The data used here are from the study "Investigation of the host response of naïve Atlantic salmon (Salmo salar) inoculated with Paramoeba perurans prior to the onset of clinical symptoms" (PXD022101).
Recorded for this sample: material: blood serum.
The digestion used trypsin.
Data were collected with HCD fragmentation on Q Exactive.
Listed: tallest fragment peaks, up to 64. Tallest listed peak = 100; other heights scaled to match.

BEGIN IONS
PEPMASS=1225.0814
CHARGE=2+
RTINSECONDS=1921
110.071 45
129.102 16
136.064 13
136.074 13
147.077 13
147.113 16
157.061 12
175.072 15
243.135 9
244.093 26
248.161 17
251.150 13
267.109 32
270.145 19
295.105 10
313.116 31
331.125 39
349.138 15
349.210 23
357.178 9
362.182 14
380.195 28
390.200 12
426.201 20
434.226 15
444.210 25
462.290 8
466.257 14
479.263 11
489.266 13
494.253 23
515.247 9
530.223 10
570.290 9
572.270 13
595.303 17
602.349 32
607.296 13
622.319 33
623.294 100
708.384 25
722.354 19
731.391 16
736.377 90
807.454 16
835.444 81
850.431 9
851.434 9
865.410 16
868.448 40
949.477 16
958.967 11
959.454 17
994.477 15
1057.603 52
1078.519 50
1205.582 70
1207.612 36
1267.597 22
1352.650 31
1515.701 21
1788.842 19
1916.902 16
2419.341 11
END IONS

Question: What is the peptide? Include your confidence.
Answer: SSSSIAGATTAYFPKDQDC(cam)LTTK, probability 0.99

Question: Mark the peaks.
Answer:
  147.113 y1
  248.161 y2
  349.210 y3
  462.290 y4
  622.319 y5
  865.410 y7
  1205.582 y10
  1352.650 y11
  1515.701 y12
  1788.842 y15
  1916.902 y17
  958.967 y17++
  994.477 y18++
  175.072 b2
  349.138 b4
  129.102 y1-H2O
  157.061 b2-H2O
  244.093 b3-H2O
  331.125 b4-H2O
  444.210 b5-H2O
  515.247 b6-H2O
  572.270 b7-H2O
  147.077 a2
  136.074 imm Y